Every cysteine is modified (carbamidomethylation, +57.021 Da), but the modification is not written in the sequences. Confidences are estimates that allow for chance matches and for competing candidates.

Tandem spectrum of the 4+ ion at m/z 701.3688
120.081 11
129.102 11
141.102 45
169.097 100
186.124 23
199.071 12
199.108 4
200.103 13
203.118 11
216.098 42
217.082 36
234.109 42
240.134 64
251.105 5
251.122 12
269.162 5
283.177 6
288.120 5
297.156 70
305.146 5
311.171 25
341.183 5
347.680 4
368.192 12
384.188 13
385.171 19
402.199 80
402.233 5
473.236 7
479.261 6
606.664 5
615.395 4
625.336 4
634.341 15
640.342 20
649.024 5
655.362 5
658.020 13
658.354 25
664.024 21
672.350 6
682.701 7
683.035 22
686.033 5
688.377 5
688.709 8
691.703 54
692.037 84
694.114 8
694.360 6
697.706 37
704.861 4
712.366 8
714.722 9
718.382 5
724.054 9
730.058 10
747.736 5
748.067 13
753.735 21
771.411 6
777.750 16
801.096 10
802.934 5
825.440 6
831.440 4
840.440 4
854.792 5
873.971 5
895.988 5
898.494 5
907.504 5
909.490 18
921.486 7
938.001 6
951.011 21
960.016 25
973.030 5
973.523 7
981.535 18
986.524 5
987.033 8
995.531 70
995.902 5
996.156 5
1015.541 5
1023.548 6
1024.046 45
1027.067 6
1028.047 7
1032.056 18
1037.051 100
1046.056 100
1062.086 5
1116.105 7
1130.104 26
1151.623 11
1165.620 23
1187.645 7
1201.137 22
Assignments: 234.11 is y2+ | 305.15 is y3+ | 402.20 is y4+ | 473.24 is y5+ | 712.37 is y8+ | 921.49 is b8+ | 802.93 is b13++ | 873.97 is b15++ | 909.49 is b16++ | 606.66 is b16+++ | 960.02 is b17++ | 640.34 is b17+++ | 995.53 is b18++ | 664.02 is b18+++ | 1046.06 is b19++ | 697.71 is b19+++ | 730.06 is b20+++ | 1130.10 is b21++ | 753.74 is b21+++ | 1165.62 is b22++ | 1201.14 is b23++ | 801.10 is b23+++ | 216.10 is y2-H2O+ | 217.08 is y2-NH3+ | 288.12 is y3-NH3+ | 384.19 is y4-H2O+ | 385.17 is y4-NH3+ | 694.36 is y8-H2O+ | 951.01 is b17-H2O++ | 986.52 is b18-H2O++ | 1037.05 is b19-H2O++ | 251.12 is a2+ | 141.10 is int. PA-CO | 169.10 is int. PA | 199.11 is int. TP | 200.10 is int. AQ | 240.13 is int. PAA | 297.16 is int. PAQ | 311.17 is int. PAAA | 341.18 is int. ATPA | 368.19 is int. APAQ | 479.26 is int. PAAAPA | 120.08 is imm(F) | 987.03 is b18-H2O++ 13C
Peptide: FMGTLKKDRIREEAAATATPAAAPAQS (high)
PTMs: none | Monoisotopic mass: 2801.4494 Da | Error: -1.2 ppm | Bond coverage: 13 of 26 | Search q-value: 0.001 | Protein: 60S ribosomal protein L3 (LOC113506956, A0A7E5WYP5) | Residues: 388-414 | Observed mass: 2801.446 Da | Stretches of unproven order: F1-D8, R9-E13, Q26-S27

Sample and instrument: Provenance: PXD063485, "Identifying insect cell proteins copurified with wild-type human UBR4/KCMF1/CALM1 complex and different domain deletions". The origin of the sample is Trichoplusia ni. Sample details: strain: High Five cells; material: purified recombinant human UBR4/KCMF1/CALM1 complex with copurified insect proteins; extract: HisTrap affinity and size-exclusion purification. Enzyme used for proteolysis: Asp-N. Measured on Orbitrap Exploris 480 (HCD).